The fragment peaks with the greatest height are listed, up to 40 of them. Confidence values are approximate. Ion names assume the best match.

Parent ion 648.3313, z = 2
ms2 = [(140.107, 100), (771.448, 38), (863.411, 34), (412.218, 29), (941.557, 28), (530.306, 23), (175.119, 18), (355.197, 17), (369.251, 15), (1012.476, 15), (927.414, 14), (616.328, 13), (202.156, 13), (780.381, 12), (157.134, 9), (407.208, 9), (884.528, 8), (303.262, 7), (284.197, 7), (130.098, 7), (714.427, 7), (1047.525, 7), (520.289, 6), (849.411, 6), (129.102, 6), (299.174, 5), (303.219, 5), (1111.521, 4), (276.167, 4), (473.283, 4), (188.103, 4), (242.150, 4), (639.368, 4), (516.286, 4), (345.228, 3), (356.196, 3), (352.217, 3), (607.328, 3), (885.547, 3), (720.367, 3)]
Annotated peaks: 175.119 = y1, 276.167 = y2, 407.208 = y3, 520.289 = y4, 780.381 = y6, 927.414 = y7, 369.251 = b2, 516.286 = b3, 863.411 = y7-64, 157.134 = a1, 616.328 = p-64^2
Best candidate: K(prop)K(prop)M(ox)MEIMTR
Assignment confidence: 80%
Alternative assignments: (prop)-KK(prop)M(ox)MEIMTR, probability 10%
From protein: Small ribosomal subunit protein eS1 (RPS3A, P61247)
Residues: 166-174
Taxon: Homo sapiens
Neutral mass: 1294.648 Da

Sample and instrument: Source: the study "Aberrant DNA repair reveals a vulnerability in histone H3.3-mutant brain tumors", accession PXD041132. organism=Homo sapiens. Protease: trypsin. MS instrument: Q Exactive HF | fragmentation: HCD.